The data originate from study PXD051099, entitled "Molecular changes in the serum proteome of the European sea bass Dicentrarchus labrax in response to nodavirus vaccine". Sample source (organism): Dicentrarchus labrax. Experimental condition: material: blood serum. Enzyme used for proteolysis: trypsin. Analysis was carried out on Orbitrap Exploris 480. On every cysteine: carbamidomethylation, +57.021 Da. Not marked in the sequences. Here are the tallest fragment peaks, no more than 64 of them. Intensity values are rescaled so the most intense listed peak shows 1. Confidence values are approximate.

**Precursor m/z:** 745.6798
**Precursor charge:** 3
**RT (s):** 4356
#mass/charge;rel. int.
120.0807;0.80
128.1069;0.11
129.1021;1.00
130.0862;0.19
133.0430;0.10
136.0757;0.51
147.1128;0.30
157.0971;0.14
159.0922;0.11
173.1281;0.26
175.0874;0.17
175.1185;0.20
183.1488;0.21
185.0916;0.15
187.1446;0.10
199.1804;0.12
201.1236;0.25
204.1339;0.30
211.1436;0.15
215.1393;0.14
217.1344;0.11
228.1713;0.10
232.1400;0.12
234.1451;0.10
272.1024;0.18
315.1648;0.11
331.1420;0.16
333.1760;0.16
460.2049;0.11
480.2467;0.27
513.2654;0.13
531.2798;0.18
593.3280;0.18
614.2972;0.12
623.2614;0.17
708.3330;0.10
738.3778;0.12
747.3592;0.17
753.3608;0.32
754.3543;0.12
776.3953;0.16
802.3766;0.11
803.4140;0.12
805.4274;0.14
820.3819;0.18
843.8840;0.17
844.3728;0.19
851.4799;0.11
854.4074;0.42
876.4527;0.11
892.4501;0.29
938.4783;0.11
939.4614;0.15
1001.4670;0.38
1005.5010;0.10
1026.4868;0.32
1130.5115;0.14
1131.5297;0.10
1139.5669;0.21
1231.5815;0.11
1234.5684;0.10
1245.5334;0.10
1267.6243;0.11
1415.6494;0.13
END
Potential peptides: {"VKSSEW(+15.99)SPSTEFTCLFEGK": "moderate"}
Observed mass: 2234.018 Da
Peak annotations: 147.1128: y1, 204.1339: y2, 333.1760: y3, 480.2467: y4, 593.3280: y5, 753.3608: y6, 854.4074: y7, 1001.4670: y8, 1130.5115: y9, 1231.5815: y10, 1415.6494: y12, 708.3330: y12(2+), 228.1713: b2, 531.2798: b5, 820.3819: b7, 1234.5684: b11, 129.1021: y1-H2O, 130.0862: y1-NH3, 315.1648: y3-H2O, 843.8840: y14-H2O(2+), 844.3728: y14-NH3(2+), 211.1436: b2-NH3, 513.2654: b5-H2O, 802.3766: b7-H2O, 157.0971: internal SP-CO, 185.0916: internal SP, 120.0807: imm. F, 133.0430: imm. C(cam), 159.0922: imm. W